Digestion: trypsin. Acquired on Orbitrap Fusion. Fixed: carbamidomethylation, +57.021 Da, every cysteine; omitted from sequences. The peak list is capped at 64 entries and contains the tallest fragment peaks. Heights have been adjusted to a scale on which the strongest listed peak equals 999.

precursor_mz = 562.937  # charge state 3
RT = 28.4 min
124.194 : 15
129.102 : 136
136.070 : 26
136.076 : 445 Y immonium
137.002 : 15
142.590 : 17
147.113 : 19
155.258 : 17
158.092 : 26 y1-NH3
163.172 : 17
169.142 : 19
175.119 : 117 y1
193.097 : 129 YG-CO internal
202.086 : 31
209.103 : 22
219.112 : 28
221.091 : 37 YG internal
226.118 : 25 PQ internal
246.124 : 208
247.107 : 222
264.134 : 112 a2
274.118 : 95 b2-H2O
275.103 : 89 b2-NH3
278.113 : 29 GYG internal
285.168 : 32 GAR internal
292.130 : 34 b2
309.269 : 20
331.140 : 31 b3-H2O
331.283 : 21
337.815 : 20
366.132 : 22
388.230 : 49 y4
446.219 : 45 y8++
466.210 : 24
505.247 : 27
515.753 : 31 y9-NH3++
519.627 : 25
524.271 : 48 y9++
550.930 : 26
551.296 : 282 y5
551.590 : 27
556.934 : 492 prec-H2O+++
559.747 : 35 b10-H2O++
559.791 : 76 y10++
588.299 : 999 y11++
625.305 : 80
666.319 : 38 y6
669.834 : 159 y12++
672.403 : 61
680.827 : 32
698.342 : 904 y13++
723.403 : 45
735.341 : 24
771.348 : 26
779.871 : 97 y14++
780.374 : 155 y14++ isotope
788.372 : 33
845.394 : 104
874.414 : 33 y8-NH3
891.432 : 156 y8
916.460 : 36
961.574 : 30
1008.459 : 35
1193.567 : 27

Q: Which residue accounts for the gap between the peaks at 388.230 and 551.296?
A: Peak-to-peak difference 163.066; matches tyrosine (Y), residue mass 163.063.

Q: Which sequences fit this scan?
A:
1. QYGYGARPQDYGGVR - 99%

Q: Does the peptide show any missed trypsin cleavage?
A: No site was missed.

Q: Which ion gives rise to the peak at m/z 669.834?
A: Identity of m/z 669.834: y12++ - the last 12 residues (YGARPQDYGGVR), charge 2+.

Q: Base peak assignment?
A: m/z 588.299 = y11++; the last 11 residues (GARPQDYGGVR), charge 2+.